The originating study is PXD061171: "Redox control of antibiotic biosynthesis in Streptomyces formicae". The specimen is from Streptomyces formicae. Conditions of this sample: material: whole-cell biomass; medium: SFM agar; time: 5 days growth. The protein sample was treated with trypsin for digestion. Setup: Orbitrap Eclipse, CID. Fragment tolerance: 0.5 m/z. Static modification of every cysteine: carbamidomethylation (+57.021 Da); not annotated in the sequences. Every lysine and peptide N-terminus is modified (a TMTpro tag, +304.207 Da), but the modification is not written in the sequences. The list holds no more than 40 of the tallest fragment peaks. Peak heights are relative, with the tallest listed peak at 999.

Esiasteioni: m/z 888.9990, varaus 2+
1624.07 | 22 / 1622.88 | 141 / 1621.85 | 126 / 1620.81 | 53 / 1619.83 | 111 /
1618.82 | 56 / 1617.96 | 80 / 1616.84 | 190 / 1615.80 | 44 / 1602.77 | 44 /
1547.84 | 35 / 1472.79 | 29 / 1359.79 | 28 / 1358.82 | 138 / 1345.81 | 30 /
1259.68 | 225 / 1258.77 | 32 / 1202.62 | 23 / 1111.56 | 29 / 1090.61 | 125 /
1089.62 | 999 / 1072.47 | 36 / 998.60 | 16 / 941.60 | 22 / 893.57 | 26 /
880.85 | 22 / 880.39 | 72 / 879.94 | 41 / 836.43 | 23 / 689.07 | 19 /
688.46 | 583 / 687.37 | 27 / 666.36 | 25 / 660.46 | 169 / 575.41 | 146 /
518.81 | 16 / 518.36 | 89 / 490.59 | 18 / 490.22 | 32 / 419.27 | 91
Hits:
  NVGIPVGGLFSGAER [almost certain, 99%]
Explained intensity: 74%
Bond coverage: 11 of 14
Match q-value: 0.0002
Organism: Streptomyces formicae
Neutral mass: 1775.983 Da
Assignments:
666.36 y6
836.43 y8
893.57 y9
1089.62 y11
1202.62 y12
1259.68 y13
1358.82 y14
419.27 b1
518.36 b2
575.41 b3
688.46 b4
941.60 b7
998.60 b8
1111.56 b9
1258.77 b10
1345.81 b11
1602.77 b14
1072.47 y11-NH3
490.22 a2
660.46 a4
879.94 precursor-H2O++
1090.61 y11 isotope
1359.79 y14 isotope